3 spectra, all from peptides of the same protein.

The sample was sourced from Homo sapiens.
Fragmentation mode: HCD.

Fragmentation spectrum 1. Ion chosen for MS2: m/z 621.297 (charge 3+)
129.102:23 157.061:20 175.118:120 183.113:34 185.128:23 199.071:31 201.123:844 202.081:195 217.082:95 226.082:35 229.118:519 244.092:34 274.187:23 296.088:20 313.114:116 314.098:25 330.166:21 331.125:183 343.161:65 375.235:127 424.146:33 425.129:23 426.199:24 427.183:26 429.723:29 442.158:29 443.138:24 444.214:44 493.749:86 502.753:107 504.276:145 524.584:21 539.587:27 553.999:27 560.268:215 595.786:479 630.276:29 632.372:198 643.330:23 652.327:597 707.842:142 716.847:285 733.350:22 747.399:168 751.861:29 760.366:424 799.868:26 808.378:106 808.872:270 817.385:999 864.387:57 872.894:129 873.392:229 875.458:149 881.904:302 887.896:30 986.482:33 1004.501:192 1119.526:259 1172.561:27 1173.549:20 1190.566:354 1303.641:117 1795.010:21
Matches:
  VENSELADEQDKETVR | 99%
Annotated peaks: 817.385: y14^2+, 201.123: a2, 652.327: y11^2+, 229.118: b2, 595.786: y10^2+, 760.366: y13^2+, 1190.566: y10, 881.904: y15^2+, 716.847: y12^2+, 808.872: y14-17^2+, 1119.526: y9, 873.392: y15-17^2+, 560.268: y9^2+, 632.372: y5, 202.081: internal NS, 1004.501: y8, 331.125: internal ENS, 747.399: y6, 875.458: y7, 504.276: y4, 707.842: y12-18^2+, 872.894: y15-18^2+, 375.235: y3, 175.118: y1, 1303.641: y11, 313.114: internal ENS-18, 502.753: y8^2+, 808.378: y14-18^2+, 217.082: internal SE, 493.749: y8-18^2+, 343.161: b3, 226.082: internal EN-18, 244.092: internal EN, 986.482: y8-18, 199.071: internal SE-18, 429.723: y7-17^2+, 1172.561: y10-18, 274.187: y2, 185.128: internal LA, 330.166: internal SEL

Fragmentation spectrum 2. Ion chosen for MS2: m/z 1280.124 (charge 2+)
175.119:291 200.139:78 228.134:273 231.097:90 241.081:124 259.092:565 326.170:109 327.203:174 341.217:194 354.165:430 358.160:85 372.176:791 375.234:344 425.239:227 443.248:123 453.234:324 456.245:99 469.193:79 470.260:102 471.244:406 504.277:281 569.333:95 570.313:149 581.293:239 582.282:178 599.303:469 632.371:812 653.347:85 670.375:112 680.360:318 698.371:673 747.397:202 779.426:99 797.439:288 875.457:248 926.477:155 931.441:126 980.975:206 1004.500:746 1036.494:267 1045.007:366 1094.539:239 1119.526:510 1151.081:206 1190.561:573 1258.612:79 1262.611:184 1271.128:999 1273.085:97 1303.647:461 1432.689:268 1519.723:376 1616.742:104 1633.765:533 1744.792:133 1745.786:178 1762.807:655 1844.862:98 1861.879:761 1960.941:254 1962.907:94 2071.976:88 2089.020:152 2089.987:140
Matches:
  EELVQVVENSELADEQDKETVR | 99%
Annotated peaks: 1271.128: prec-18^2+, 632.371: y5, 372.176: b3, 1861.879: y16, 1004.500: y8, 698.371: b6, 1762.807: y15, 1190.561: y10, 259.092: b2, 1633.765: y14, 1119.526: y9, 599.303: b5, 1303.647: y11, 354.165: b3-18, 471.244: b4, 1519.723: y13, 1045.007: y18^2+, 375.234: y3, 453.234: b4-18, 680.360: b6-18, 175.119: y1, 797.439: b7, 504.277: y4, 228.134: internal VQ, 1432.689: y12, 1036.494: y18-17^2+, 1960.941: y17, 875.457: y7, 581.293: b5-18, 1094.539: y19^2+, 980.975: y17^2+, 1151.081: y20^2+, 747.397: y6, 341.217: internal LVQ, 582.282: b5-17, 1745.786: y15-17, 327.203: internal VQV, 926.477: b8, 1744.792: y15-18, 931.441: y16^2+, 241.081: b2-18, 443.248: a4, 670.375: a6, 1616.742: y14-17, 470.260: internal ELVQ, 456.245: internal QVVE, 779.426: b7-18, 1844.862: y16-17, 231.097: a2, 2071.976: y18-17, 200.139: internal VQ-28

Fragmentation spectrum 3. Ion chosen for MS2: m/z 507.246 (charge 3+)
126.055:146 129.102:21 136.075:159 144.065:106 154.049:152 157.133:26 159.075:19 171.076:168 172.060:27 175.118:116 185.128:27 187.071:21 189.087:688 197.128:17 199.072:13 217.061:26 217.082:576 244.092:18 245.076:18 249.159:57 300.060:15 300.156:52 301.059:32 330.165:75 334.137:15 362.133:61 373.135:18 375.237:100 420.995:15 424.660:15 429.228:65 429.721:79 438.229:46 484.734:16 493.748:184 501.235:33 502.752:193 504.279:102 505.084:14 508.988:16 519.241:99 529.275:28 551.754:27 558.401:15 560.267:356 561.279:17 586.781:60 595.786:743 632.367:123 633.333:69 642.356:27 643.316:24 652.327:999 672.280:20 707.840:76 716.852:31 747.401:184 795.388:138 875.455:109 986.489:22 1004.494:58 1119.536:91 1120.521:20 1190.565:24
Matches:
  SELADEQDKETVR | 99%
Annotated peaks: 652.327: y11^2+, 595.786: y10^2+, 189.087: a2, 217.082: b2, 560.267: y9^2+, 502.752: y8^2+, 493.748: y8-18^2+, 747.401: y6, 632.367: y5, 175.118: y1, 875.455: y7, 504.279: y4, 375.237: y3, 1119.536: y9, 429.721: y7-17^2+, 707.840: y12-18^2+, 330.165: b3, 429.228: y7-18^2+, 586.781: y10-18^2+, 1004.494: y8, 300.156: internal LAD, 438.229: y7^2+, 501.235: prec-18^3+, 716.852: y12^2+, 551.754: y9-17^2+, 185.128: internal LA, 157.133: internal LA-28, 1190.565: y10, 643.316: y11-18^2+, 986.489: y8-18, 187.071: internal AD, 159.075: internal AD-28, 245.076: internal DE, 244.092: internal QD, 373.135: internal DEQ, 199.072: b2-18

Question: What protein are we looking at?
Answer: Proton-activated chloride channel (PACC1, Q9H813).

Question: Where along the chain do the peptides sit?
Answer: EELVQVVENSELADEQDKETVR (15-36), VENSELADEQDKETVR (21-36), SELADEQDKETVR (24-36).

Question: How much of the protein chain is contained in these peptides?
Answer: Together they cover 22 out of 350 residues (6%).